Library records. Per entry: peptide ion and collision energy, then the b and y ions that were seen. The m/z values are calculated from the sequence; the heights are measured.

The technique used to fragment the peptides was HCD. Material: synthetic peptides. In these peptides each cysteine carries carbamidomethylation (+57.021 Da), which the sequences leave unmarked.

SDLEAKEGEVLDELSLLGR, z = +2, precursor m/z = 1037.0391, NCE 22
-----
175.119	0.120 y1+
232.140	0.280 y2+
316.150	0.080 b3+
345.224	0.180 y3+
445.193	0.150 b4+
458.309	0.100 y4+
516.230	0.310 b5+
545.341	0.210 y5+
644.325	0.140 b6+
658.425	0.120 y6+
773.368	0.450 b7+
779.428	0.190 y14++
787.467	0.430 y7+
814.946	0.540 y15++
830.389	0.110 b8+
879.468	0.130 y16++
902.494	0.250 y8+
936.010	1.000 y17++
959.432	0.200 b9+
1015.578	0.460 y9+
1058.500	0.260 b10+
1114.647	0.270 y10+
1171.584	0.140 b11+
1243.689	0.090 y11+
1286.611	0.250 b12+
1300.711	0.510 y12+
1415.654	0.060 b13+
1429.753	0.450 y13+
1528.738	0.080 b14+
1557.848	0.130 y14+
1615.770	0.040 b15+
1628.885	0.050 y15+
1728.854	0.030 b16+
1841.938	0.070 b17+
-----

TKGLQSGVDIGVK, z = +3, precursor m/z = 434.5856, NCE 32
-----
147.113	0.320 y1+
230.150	0.140 b2+
246.181	0.140 y2+
264.661	0.040 b5++
287.171	0.100 b3+
303.203	0.580 y3+
308.177	0.020 b6++
315.695	0.010 y6++
336.687	0.020 b7++
400.255	0.110 b4+
416.287	0.600 y4+
528.314	0.070 b5+
531.314	1.000 y5+
600.851	0.010 y12++
615.346	0.020 b6+
630.382	0.280 y6+
672.367	0.150 b7+
687.404	0.420 y7+
774.436	0.450 y8+
886.463	0.050 b9+
-----

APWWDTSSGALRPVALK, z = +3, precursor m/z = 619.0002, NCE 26
-----
147.113	0.106 y1+
169.097	0.234 b2+
260.197	0.043 y2+
355.176	0.170 b3+
527.355	0.043 y5+
541.256	0.064 b4+
549.835	0.085 y11++
600.359	0.234 y12++
656.283	0.043 b5+
657.872	0.660 y13++
750.912	1.000 y14++
762.883	0.043 b14++
798.402	0.085 b15++
843.952	0.745 y15++
854.944	0.064 b16++
892.478	0.043 y16++
924.599	0.021 y9+
1098.663	0.021 y11+
1314.738	0.021 y13+
-----

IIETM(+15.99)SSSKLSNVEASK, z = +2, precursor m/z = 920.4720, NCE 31
-----
147.113	0.188 y1+
227.175	0.750 b2+
234.145	0.562 y2+
305.182	0.625 y3+
356.218	0.250 b3+
434.225	0.500 y4+
457.266	0.188 b4+
533.293	0.125 y5+
647.336	0.250 y6+
692.343	0.250 y13++
703.863	0.062 b13++
734.368	0.750 y7+
742.867	0.875 y14++
807.388	1.000 y15++
847.452	0.438 y8+
863.930	0.312 y16++
975.547	0.188 y9+
1062.579	0.375 y10+
1106.576	0.125 b10+
1149.611	0.438 y11+
1236.643	0.812 y12+
1307.651	0.062 b12+
1383.678	0.062 y13+
1535.762	0.062 b14+
1613.769	0.188 y15+
-----

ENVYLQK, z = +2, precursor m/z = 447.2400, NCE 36
-----
147.113	0.745 y1+
244.093	0.569 b2+
275.171	0.863 y2+
343.161	0.118 b3+
388.255	1.000 y3+
551.319	0.882 y4+
650.387	0.196 y5+
764.430	0.039 y6+
-----

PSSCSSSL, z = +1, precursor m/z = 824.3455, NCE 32
-----
185.092	0.370 b2+
219.134	0.230 y2+
272.124	0.610 b3+
432.155	1.000 b4+
519.187	0.620 b5+
693.251	0.240 b7+
-----

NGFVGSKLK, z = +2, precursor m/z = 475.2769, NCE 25
-----
147.113	0.130 y1+
172.072	0.280 b2+
260.197	0.050 y2+
316.211	0.040 y6++
319.140	0.790 b3+
388.292	0.020 y3+
389.745	0.130 y7++
418.208	0.120 b4+
418.255	0.260 y8++
532.345	0.800 y5+
631.414	1.000 y6+
690.357	0.020 b7+
778.482	0.210 y7+
803.441	0.070 b8+
835.504	0.090 y8+
-----